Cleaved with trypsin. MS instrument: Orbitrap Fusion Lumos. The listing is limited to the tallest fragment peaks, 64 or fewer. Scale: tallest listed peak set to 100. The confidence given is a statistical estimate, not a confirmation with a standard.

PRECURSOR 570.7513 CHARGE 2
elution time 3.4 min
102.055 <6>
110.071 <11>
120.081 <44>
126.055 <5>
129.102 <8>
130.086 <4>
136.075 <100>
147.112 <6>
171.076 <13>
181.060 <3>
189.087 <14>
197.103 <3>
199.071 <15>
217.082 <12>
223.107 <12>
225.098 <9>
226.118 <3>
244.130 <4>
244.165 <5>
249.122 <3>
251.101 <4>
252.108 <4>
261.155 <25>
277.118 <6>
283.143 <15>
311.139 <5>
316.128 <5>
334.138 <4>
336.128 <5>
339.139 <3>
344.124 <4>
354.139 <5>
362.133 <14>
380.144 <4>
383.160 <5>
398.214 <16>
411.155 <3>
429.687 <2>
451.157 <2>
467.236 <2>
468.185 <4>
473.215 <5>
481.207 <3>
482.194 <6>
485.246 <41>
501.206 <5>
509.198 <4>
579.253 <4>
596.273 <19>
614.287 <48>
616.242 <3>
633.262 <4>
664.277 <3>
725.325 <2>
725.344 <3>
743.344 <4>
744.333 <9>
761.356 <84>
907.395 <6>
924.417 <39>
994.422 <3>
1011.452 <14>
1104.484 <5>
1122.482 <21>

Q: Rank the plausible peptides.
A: ESYFESHNK
Chance of being right: 0.99

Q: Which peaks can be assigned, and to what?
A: 102.055 = a1+; 110.071 = immonium H; 120.081 = immonium F; 129.102 = y1-H2O+; 130.086 = y1-NH3+; 136.075 = immonium Y; 147.112 = y1+; 189.087 = a2+; 197.103 = int(SH-CO); 199.071 = b2-H2O+; 217.082 = b2+; 223.107 = int(SY-CO); 225.098 = int(SH); 244.130 = y2-NH3+; 249.122 = int(FE-CO); 251.101 = int(SY); 252.108 = int(HN); 261.155 = y2+; 277.118 = int(FE); 283.143 = int(YF-CO); 311.139 = int(YF); 336.128 = int(ESH-H2O); 339.139 = int(SHN); 354.139 = int(ESH); 362.133 = b3-H2O+; 380.144 = b3+; 398.214 = y3+; 467.236 = y4-H2O+; 468.185 = int(ESHN); 485.246 = y4+; 501.206 = int(FESH); 509.198 = b4-H2O+; 596.273 = y5-H2O+; 614.287 = y5+; 743.344 = y6-H2O+; 744.333 = y6-NH3+; 761.356 = y6+; 907.395 = y7-NH3+; 924.417 = y7+; 994.422 = y8-NH3+; 1011.452 = y8+

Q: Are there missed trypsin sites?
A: Missed sites: 0.

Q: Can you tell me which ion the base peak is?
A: The m/z 136.075 peak is immonium Y, meaning the immonium ion of tyrosine.

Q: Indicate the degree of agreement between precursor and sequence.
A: -0.3 ppm, based on a calculated m/z of 570.7515.